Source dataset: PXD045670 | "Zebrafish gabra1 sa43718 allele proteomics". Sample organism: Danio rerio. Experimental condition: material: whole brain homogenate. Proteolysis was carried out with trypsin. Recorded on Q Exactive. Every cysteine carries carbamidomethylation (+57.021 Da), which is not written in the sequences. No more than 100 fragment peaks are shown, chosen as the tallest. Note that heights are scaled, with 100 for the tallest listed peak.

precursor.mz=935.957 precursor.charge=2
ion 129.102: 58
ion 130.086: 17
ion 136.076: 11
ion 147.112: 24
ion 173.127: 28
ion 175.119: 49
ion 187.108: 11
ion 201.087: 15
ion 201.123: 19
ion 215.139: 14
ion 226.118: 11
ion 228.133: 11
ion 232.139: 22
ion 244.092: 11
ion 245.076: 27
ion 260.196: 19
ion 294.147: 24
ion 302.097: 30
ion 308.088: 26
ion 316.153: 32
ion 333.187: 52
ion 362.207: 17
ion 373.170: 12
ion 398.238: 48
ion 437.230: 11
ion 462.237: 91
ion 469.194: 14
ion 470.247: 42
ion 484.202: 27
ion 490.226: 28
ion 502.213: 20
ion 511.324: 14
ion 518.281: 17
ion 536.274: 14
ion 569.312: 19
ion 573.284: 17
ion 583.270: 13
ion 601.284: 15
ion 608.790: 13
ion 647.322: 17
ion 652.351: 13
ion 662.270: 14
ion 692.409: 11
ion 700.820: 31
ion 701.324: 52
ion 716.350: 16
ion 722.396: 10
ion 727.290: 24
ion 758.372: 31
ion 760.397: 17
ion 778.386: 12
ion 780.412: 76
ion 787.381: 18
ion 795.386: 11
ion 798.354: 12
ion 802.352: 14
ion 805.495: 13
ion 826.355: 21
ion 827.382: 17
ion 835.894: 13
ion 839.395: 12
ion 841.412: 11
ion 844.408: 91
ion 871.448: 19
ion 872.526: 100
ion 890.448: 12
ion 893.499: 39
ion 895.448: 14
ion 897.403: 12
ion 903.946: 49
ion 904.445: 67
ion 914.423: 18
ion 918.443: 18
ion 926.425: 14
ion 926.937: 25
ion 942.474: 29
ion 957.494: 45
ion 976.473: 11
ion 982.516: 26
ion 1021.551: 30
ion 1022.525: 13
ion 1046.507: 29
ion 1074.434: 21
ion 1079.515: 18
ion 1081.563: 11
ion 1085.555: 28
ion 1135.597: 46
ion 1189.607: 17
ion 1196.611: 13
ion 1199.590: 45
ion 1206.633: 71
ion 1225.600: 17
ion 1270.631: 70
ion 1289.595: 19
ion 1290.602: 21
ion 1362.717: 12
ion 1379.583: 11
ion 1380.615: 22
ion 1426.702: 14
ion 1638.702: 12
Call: SLDEGVANQLGAM(ox)VHGTR
Probability correct: 0.99
Molecular formula: C76H127N25O28S | Explained intensity: 43% | Bond coverage: 15 of 17 | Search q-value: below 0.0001 | From protein: Far upstream element-binding protein 3 isoform X1 (fubp3, A0AC58JIU8) | Order not shown by the fragments: S1-L2, G16-T17
Fragment matches: a2 173.127, y1 175.119, b2 201.123, GVA internal 228.133, DEG internal 302.097, b3 316.153, y3 333.187, y4 470.247, b5-H2O 484.202, b5 502.213, y5 569.312, a6 573.284, b6-H2O 583.270, b6 601.284, y6-CH4SO 652.351, y6 716.350, y15++ 778.386, y8-CH4SO 780.412, y7 787.381, y8-NH3 827.382, y16++ 835.894, y8 844.408, y9-CH4SO 893.499, b9-NH3 897.403, b9 914.423, prec-H2O++ 926.937, y9 957.494, y10-CH4SO 1021.551, y10 1085.555, y11-CH4SO 1135.597, y11 1199.590, y12-CH4SO 1206.633, y12 1270.631, y14-CH4SO 1362.717, y14 1426.702